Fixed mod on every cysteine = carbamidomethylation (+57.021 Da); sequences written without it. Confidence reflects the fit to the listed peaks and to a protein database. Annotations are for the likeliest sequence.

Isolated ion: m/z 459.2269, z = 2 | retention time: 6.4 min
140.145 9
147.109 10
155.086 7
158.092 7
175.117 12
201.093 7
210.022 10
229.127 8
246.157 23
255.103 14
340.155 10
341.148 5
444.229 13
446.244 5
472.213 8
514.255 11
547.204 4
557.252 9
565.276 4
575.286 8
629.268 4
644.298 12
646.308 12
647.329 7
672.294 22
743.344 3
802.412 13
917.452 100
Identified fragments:
175.117,y1 +R
246.157,y2 +A
446.244,y4 +AE
575.286,y5 +E
646.308,y6 +A
802.412,y7 +R
472.213,b4
672.294,b6 +AE
743.344,b7 +A
158.092,y1-17
229.127,y2-17
644.298,a6
Interpretation: DRAEAEAR (confidence 99%)
Molecular formula: C35H60N14O15
Calculated monoisotopic mass: 916.4363 Da
Intensity explained: 37%
Backbone bonds with an ion: 6 of 7
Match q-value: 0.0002

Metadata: Species sampled: Mus musculus. The sample: strain: C57BL/6J; material: periodontal ligament, distal side (tension); treatment: orthodontic tooth movement (Ni-Ti coil spring, 25 gf); time: 14 days. Digestion protease: trypsin. MS instrument: TripleTOF 5600.